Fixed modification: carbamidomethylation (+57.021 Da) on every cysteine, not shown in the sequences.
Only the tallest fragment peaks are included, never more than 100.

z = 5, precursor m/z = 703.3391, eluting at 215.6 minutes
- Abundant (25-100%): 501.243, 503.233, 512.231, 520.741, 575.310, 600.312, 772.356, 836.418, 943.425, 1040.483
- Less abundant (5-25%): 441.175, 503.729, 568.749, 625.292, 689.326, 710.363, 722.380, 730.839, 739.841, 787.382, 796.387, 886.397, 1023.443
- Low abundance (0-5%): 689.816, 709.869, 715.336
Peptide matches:
#1 ATDHIAGMHAMIQTLIDKGYAYAPGNGDVYYR, high
PTMs: none
Molecular formula: C156H234N42O47S2
Theoretical neutral mass: 3511.6653 Da
Precursor error: -1.8 ppm
Share of listed intensity explained: 81%
Protein match: Cysteine--tRNA ligase (cysS, Q88IU4)
Position in protein: 114-145
Stretches of unproven order: A1-A10, I16-A23, Y30-R32
Identified fragments:
  501.243 y3
  503.233 b10++
  512.231 y9-NH3++
  520.741 y9++
  568.749 b11++
  600.312 y4
  625.292 b12++
  689.326 b13++
  715.336 y5
  730.839 b14-H2O++
  739.841 b14++
  772.356 y6
  787.382 b15-H2O++
  796.387 b15++
  886.397 y7
  943.425 y8
  1023.443 y9-NH3
  1040.483 y9

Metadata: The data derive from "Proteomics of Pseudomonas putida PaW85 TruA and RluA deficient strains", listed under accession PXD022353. Source organism: Pseudomonas putida KT2440. Sample details: strain: PaW85 (KT2440 isogenic); material: whole cells; genotype: truA deletion; medium: M9 glucose + casamino acids; time: mid-log phase. Protein digestion was performed with trypsin. MS/MS acquired on LTQ Orbitrap XL.